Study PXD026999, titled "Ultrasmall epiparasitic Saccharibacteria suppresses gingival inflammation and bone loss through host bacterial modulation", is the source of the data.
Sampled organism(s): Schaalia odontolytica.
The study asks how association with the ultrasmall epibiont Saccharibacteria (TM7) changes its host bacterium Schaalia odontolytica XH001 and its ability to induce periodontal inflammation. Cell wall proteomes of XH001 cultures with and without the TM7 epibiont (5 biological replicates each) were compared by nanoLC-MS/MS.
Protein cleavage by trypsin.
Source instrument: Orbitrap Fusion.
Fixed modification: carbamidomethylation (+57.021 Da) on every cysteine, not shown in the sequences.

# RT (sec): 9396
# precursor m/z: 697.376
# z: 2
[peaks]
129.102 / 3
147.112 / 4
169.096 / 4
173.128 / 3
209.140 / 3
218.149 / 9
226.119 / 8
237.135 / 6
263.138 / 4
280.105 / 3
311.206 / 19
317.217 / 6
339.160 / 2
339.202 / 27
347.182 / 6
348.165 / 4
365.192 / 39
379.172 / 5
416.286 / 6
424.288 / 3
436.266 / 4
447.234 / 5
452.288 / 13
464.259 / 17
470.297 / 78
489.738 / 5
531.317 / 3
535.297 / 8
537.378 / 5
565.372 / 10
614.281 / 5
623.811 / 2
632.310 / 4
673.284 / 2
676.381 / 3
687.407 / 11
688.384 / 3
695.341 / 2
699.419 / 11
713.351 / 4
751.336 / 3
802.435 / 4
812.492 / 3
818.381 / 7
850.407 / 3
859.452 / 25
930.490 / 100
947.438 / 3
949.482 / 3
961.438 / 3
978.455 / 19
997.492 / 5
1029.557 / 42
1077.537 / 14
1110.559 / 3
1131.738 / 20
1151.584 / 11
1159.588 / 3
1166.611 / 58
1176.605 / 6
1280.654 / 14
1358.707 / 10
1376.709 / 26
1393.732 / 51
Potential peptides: {"INHVAGDGVDVVAK": "99%"}
Mods: none; Calculated monoisotopic mass: 1392.7361 Da; Share of listed intensity explained: 60%; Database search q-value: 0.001; Neutral mass: 1392.737 Da; Order taken from the database: G8-V9
Explained peaks: 129.102: y1-H2O, 147.112: y1, 209.140: internal HV-CO, 218.149: y2, 237.135: internal HV, 317.217: y3, 347.182: b3-H2O, 348.165: b3-NH3, 365.192: b3, 416.286: y4, 436.266: a4, 447.234: b4-NH3, 464.259: b4, 489.738: b10^2+, 531.317: y5, 535.297: b5, 632.310: y13-NH3^2+, 687.407: y7, 802.435: y8, 859.452: y9, 930.490: y10, 961.438: b10-NH3, 978.455: b10, 1029.557: y11, 1077.537: b11, 1159.588: b12-NH3, 1166.611: y12, 1176.605: b12, 1280.654: y13, 1393.732: prec